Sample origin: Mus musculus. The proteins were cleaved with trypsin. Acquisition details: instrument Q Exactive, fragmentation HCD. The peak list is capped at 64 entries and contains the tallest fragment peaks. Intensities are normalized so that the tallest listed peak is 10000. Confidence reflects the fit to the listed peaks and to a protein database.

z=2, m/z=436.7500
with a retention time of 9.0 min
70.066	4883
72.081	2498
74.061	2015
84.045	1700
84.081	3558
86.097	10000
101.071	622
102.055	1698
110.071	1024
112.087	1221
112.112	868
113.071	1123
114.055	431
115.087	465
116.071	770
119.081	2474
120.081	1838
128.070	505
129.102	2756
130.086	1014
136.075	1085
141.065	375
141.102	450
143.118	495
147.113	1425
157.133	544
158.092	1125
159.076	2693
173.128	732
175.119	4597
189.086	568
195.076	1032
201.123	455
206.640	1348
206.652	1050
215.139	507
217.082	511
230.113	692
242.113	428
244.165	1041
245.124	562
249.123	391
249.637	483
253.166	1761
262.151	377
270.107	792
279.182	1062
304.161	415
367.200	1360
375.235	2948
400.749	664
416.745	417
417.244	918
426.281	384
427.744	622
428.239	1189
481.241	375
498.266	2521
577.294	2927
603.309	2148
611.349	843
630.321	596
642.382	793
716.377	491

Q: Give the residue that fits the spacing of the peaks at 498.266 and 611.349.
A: The gap amounts to 113.083; the matching residue is leucine or isoleucine (L/I) at residue mass 113.084.

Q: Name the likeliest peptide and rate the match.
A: (+26.02)-LRSDLSR (probable)

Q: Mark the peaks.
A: y1 at 175.119 | y2 at 262.151 | y3 at 375.235 | y5 at 577.294 | y6++ at 367.200 | b4 at 498.266 | b4++ at 249.637 | b5 at 611.349 | y1-NH3 at 158.092 | y2-NH3 at 245.124 | b2-NH3 at 279.182 | b4-NH3 at 481.241 | a1 at 112.112 | prec-H2O++ at 427.744 | prec-NH3++ at 428.239 | imm. L/I at 86.097 | imm. R-NH3 at 112.087